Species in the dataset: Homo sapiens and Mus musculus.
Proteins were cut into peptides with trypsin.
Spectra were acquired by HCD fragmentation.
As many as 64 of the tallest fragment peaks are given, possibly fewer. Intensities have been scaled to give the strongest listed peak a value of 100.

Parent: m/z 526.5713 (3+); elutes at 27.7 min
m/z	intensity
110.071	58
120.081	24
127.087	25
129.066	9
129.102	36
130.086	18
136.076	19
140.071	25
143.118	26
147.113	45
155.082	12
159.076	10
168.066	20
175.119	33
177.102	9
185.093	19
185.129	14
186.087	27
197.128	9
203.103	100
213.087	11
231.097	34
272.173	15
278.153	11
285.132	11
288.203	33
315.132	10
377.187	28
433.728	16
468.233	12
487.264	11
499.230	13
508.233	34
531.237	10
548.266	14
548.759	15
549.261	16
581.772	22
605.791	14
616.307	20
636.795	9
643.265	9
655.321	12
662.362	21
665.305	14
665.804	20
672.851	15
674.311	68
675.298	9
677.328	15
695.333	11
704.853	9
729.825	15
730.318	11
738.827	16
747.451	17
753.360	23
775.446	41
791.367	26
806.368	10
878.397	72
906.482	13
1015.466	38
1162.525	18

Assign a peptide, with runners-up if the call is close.
TEGQFHSNMEELR, probability 99%

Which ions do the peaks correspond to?
a2 203.103, y7 878.397, y11^2 674.311, immonium H 110.071, y8 1015.466, y8^2 508.233, b2 231.097, y1 175.119, y2 288.203, int GQ 186.087, y6 791.367, immonium F 120.081, y9^2 581.772, y11-NH3^2 665.804, y9 1162.525, y12^2 738.827, y12-H2O^2 729.825, y5 677.328, y11-H2O^2 665.305, y8-H2O^2 499.230, int FH 285.132, y12-NH3^2 730.318, b2-H2O 213.087, int EGQ 315.132, y10-H2O^2 636.795

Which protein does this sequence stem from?
Nesprin-1 (Syne1, Q6ZWR6, Mus musculus), residues 5039 to 5051.